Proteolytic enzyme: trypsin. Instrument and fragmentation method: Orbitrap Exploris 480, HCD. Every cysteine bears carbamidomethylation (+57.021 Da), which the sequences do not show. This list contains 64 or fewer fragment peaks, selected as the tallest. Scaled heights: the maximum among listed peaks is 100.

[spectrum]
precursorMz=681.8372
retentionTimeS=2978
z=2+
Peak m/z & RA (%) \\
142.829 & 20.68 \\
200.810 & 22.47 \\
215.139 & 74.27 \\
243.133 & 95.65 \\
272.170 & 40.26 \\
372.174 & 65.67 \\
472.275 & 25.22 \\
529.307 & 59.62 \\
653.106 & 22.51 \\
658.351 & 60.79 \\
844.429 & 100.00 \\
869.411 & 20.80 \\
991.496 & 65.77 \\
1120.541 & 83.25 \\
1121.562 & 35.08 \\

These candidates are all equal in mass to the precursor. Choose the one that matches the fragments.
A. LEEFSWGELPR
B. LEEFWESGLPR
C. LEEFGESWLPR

LEEFWESGLPR, option B.

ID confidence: 99%
Labelled peaks:
844.429	y7
243.133	b2
1120.541	y9
215.139	a2
991.496	y8
372.174	b3
658.351	y6
529.307	y5
272.170	y2